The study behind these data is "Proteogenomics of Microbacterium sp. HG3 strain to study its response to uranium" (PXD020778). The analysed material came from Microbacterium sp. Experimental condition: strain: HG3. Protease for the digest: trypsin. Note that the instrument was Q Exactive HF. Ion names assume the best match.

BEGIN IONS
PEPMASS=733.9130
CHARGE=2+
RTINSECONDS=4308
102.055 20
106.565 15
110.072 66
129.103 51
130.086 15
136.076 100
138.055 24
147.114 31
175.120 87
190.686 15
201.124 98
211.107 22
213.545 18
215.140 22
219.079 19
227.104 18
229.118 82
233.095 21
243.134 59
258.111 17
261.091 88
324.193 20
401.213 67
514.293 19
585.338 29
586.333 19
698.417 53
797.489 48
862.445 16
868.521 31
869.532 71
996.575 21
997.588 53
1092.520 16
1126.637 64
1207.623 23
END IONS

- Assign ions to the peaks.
  y1 +R 175.120, y3 +PE 401.213, y4 +L 514.293, y5 +A 585.338, y6 +I 698.417, y7 +V 797.489, y8 +A 868.521, y9 +Q 996.575, b2 +EV 229.118, b2-H2O 211.107, b3-H2O 324.193, a1 102.055, a2 201.124, LE-CO internal 215.140, PE internal 227.104, LE internal 243.134

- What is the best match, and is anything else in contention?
  EVLEQAVIALPER
ID confidence: secure, 99%